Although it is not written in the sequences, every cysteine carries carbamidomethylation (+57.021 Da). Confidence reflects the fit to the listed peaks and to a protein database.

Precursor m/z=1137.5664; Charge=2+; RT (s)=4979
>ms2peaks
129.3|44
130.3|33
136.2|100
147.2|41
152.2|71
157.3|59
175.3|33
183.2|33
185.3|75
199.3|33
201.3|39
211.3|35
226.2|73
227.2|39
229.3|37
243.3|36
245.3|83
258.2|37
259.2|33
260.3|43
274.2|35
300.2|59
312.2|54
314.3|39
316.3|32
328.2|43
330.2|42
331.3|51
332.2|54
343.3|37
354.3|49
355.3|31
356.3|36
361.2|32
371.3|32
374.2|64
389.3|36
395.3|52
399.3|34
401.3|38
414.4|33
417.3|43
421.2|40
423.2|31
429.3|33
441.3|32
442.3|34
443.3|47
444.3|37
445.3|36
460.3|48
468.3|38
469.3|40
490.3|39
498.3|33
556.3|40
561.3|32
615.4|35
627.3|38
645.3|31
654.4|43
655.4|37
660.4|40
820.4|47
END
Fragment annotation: y1 147.2 | y2 260.3 | y3 331.3 | y4 460.3 | y6 660.4 | y7 820.4 | b2 185.3 | b3 300.2 | b4 429.3 | b6 645.3 | b6-H2O 627.3 | a2 157.3 | imm Y 136.2
Plausible peptides:
1. ALDEESLYYSGLICSLEAIK - 0.99
Elemental formula: C101H160N22O35S; Calculated monoisotopic mass: 2273.1137 Da; Precursor mass error: +2.0 ppm; Bond coverage: 10 of 19; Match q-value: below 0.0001; Protein match: Putative aminohydrolase SsnA (ssnA, Q46812); Position in protein: 97-116

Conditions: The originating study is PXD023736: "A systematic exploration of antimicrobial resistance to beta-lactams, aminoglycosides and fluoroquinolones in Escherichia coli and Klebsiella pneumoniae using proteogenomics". The sample originates from Escherichia coli. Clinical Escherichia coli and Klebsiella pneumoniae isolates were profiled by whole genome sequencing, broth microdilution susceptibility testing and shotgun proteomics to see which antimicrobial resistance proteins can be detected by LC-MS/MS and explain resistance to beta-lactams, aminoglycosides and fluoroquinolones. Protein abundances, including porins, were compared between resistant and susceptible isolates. Sample details: material: cell pellet; medium: Mueller-Hinton II broth; time: overnight culture. Digestion: trypsin. Acquisition: HCD on Orbitrap Fusion Lumos. Fragment m/z values are accurate only to about 0.5.